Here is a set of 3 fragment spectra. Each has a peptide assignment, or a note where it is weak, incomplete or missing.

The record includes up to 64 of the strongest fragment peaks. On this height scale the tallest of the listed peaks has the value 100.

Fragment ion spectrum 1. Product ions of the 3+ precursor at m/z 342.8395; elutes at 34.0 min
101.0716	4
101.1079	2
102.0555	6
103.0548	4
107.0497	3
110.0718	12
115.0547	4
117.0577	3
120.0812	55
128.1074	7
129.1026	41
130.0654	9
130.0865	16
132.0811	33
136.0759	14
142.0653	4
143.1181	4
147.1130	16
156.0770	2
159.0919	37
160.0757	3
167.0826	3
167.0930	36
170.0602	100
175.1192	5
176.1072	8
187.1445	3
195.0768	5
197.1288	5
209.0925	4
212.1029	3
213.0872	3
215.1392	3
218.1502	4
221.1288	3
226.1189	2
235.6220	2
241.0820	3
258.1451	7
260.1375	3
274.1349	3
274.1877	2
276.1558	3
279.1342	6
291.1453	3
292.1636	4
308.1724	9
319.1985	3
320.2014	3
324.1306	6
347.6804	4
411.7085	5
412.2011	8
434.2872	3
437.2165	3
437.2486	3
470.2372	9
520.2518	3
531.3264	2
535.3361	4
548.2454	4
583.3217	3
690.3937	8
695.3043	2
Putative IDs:
1. WQELH(cam)EK: very low
Measured neutral mass: 1025.497 Da
Marked peaks: 101.0716: imm Q, 101.1079: imm K, 102.0555: imm E, 110.0718: imm H, 129.1026: y(1)-H2O, 130.0865: y(1)-NH3, 147.1130: y(1), 159.0919: imm W, 235.6220: y(3)++, 258.1451: y(2)-H2O, 276.1558: y(2), 292.1636: y(4)++, 347.6804: y(5)-H2O++, 411.7085: y(6)-H2O++, 412.2011: y(6)-NH3++, 437.2165: int ELH(cam), 470.2372: y(3), 583.3217: y(4)

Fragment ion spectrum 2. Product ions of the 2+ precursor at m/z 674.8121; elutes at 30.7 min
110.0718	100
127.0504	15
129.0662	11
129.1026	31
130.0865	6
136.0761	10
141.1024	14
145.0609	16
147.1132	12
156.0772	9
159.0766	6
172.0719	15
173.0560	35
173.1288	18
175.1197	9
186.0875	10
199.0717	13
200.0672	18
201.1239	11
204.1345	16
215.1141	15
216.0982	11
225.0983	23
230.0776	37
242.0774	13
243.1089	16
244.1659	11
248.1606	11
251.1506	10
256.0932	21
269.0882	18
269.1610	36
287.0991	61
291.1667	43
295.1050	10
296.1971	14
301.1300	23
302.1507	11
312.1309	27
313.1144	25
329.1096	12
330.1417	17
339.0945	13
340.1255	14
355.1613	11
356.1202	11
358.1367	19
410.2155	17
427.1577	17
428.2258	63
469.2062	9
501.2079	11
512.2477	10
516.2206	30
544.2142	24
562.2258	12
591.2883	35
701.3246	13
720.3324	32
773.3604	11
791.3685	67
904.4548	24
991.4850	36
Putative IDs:
1. DGGGASLAEYH(cam)SK: very low
Measured neutral mass: 1347.610 Da
Marked peaks: 110.0718: imm H, 129.0662: int GA, 129.1026: y(1)-H2O, 130.0865: y(1)-NH3, 136.0761: imm Y, 145.0609: a(2), 147.1132: y(1), 159.0766: int AS, 172.0719: int GGG, 173.0560: b(2), 173.1288: int SL-CO, 186.0875: int GGA, 201.1239: int SL, 216.0982: int GAS, 230.0776: b(3), 243.1089: int GGGA, 269.0882: b(4)-H2O, 287.0991: b(4), 330.1417: a(5), 340.1255: b(5)-H2O, 358.1367: b(5), 410.2155: y(3)-H2O, 427.1577: b(6)-H2O, 428.2258: y(3), 591.2883: y(4), 720.3324: y(5), 773.3604: y(6)-H2O, 791.3685: y(6), 904.4548: y(7), 991.4850: y(8)

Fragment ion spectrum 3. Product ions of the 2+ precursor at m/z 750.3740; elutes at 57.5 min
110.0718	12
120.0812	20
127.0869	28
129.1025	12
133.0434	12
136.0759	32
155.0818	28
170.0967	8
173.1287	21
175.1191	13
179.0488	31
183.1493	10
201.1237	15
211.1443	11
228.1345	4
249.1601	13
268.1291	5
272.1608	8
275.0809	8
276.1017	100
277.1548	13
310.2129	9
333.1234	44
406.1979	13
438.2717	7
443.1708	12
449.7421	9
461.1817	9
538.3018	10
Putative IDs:
1. TVAAC(cam)NLPIVQGPC(cam): fairly high
Measured neutral mass: 1498.733 Da
Marked peaks: 127.0869: int GP-CO, 133.0434: imm C(cam), 155.0818: int GP, 173.1287: a(2), 179.0488: y(1), 183.1493: int LP-CO, 201.1237: b(2), 211.1443: int LP, 228.1345: int NL, 272.1608: b(3), 275.0809: int C(cam)N, 276.1017: y(2), 310.2129: int PIV, 333.1234: y(3), 438.2717: int NLPI, 443.1708: y(4)-H2O, 461.1817: y(4)

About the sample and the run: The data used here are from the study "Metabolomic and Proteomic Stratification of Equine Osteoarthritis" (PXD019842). Sample from Equus caballus. Synovial fluid from horses with varying osteoarthritis severity was analysed by label-free proteomics, both native and after ProteoMiner depletion. The study aims to find protein markers that stratify osteoarthritis severity. Synovial fluid treated with hyaluronidase and filtered; native or ProteoMiner-depleted; trypsin (plus Lys-C for depleted) digestion; nanoLC Q Exactive, 60, 90 or 120 min gradients. Experimental condition: material: synovial fluid; extract: ProteoMiner depleted. Digestion enzyme: trypsin. Recorded on Q Exactive.